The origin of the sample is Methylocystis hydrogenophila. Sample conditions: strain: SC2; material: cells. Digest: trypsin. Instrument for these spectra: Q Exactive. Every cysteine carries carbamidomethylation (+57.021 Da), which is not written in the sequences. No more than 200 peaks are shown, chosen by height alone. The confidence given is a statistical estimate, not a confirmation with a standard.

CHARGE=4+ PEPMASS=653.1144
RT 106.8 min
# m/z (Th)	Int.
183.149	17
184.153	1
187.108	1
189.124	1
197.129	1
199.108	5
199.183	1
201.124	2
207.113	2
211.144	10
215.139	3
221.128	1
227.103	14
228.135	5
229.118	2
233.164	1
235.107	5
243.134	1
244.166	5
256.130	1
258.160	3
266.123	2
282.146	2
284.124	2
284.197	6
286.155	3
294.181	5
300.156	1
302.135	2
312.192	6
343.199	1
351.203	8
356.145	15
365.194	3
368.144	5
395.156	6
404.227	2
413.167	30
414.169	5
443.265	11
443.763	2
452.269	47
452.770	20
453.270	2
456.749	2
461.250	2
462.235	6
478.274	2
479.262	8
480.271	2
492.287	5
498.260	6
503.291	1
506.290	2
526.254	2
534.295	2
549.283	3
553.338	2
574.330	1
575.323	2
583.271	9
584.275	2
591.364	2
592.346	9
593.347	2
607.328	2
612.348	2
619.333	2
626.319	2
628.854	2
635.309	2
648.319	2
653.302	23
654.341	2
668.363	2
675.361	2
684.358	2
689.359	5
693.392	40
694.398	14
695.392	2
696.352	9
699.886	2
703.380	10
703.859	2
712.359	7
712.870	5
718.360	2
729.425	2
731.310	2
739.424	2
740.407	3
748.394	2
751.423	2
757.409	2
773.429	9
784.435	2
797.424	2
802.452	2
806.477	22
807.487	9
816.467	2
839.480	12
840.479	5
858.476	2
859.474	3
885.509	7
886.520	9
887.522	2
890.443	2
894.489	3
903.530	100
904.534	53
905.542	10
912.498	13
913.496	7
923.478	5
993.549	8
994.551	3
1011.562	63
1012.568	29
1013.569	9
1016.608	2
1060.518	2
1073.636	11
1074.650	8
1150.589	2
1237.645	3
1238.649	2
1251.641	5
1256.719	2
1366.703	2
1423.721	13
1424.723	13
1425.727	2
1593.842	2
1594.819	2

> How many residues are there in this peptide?
It contains 24 residues.

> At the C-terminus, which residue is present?
Lysine, written K.

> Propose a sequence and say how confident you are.
- TATFIIHQVPEEGIGLPLTLQGFK	very strong

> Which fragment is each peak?
903.530: y8, 1011.562: b9, 904.534: y8 iso1, 452.269: y8²⁺, 693.392: y6, 413.167: int PEEG, 1012.568: b9 iso1, 806.477: y7, 452.770: y8²⁺ iso1, 183.149: int LP-CO, 356.145: int PEE, 227.103: int PE, 694.398: y6 iso1, 1423.721: b13, 912.498: b8, 1424.723: b13 iso1, 443.265: y8-H2O²⁺, 1073.636: y10, 905.542: y8 iso2, 211.144: int LP, 592.346: y5, 583.271: int PEEGIG, 807.487: y7 iso1, 1013.569: b9 iso2, 479.262: y4, 993.549: b9-H2O, 351.203: y3, 712.359: b13²⁺, 913.496: b8 iso1, 312.192: int PLT, 462.235: y4-NH3, 284.197: int IGL, 199.108: int PE-CO, 294.181: y2, 414.169: int PEEG iso1, 228.135: int QV, 215.139: int LT, 894.489: b8-H2O, 994.551: b9-H2O iso1, 365.194: int HQV, 584.275: int PEEGIG iso1, 526.254: int PEEGI, 534.295: b5, 461.250: y4-H2O, 784.435: b7, 593.347: y5 iso1, 1593.842: b15, 1016.608: y9, 751.423: y14²⁺, 266.123: int HQ, 797.424: b15²⁺, 443.763: y8-H2O²⁺ iso1, 553.338: int PLTLQ, 456.749: b8²⁺, 1366.703: b12, 1425.727: b13 iso2, 506.290: b9²⁺, 453.270: y8²⁺ iso2, 282.146: int EGI-H2O, 575.323: y5-NH3, 619.333: b11²⁺, 478.274: int IHQV, 300.156: int EGI, 197.129: int VP, 256.130: b3-H2O, 343.199: int TLQ, 184.153: int LP-CO iso1

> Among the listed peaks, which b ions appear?
b5, b7, b8, b9, b11, b12, b13 and b15.

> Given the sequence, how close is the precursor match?
From the calculated m/z, 653.1139, an error of +0.8 ppm follows.